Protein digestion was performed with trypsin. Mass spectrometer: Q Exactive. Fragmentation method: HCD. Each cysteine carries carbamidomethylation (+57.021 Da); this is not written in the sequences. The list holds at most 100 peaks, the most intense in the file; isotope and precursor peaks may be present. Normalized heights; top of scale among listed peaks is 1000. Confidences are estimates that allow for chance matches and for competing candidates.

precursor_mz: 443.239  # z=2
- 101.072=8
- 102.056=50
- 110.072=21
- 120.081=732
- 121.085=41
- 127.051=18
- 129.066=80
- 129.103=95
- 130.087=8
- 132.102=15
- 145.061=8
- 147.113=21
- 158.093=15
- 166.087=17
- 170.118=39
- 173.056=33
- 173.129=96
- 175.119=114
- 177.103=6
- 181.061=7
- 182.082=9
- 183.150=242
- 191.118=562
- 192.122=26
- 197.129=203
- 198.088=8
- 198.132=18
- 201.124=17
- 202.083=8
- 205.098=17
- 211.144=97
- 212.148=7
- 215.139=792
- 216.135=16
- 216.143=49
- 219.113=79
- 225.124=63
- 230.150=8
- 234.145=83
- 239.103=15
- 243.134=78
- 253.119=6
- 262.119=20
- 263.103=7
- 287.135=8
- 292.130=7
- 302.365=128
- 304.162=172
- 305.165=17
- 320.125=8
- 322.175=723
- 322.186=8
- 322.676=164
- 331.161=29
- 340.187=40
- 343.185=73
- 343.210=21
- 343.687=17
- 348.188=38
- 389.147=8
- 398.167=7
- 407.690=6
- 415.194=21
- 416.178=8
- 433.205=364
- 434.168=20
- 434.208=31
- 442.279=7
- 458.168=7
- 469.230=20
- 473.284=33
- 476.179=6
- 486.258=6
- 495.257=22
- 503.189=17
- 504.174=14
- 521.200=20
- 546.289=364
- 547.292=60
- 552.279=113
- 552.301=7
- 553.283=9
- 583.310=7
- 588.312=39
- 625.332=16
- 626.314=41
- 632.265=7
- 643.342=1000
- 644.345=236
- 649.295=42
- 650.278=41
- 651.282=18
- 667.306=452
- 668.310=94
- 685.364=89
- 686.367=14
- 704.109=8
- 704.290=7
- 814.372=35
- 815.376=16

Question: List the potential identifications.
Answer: EIPLEER
ID confidence: secure

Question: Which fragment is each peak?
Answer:
102.056 a1
158.093 y1-NH3
175.119 y1
183.150 int IP-CO
211.144 int IP
212.148 int IP iso1
215.139 a2
216.143 a2 iso1
225.124 b2-H2O
243.134 b2
287.135 y2-NH3
304.162 y2
305.165 y2 iso1
322.175 y5²⁺
322.676 y5²⁺ iso1
340.187 b3
415.194 y3-H2O
416.178 y3-NH3
433.205 y3
434.208 y3 iso1
469.230 int PLEE
546.289 y4
547.292 y4 iso1
625.332 y5-H2O
626.314 y5-NH3
643.342 y5
644.345 y5 iso1

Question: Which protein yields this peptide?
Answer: Outer-membrane lipoprotein LolB (lolB, A0A128STQ0), residues 32 to 38.

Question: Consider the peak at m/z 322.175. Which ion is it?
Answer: m/z 322.175 is due to y5²⁺, that is, the last 5 residues (PLEER), charge 2+.

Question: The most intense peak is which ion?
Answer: At m/z 643.342 the ion is y5, which denotes the last 5 residues (PLEER), charge 1+.

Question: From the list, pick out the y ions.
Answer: y1, y2, y3, y4 and y5.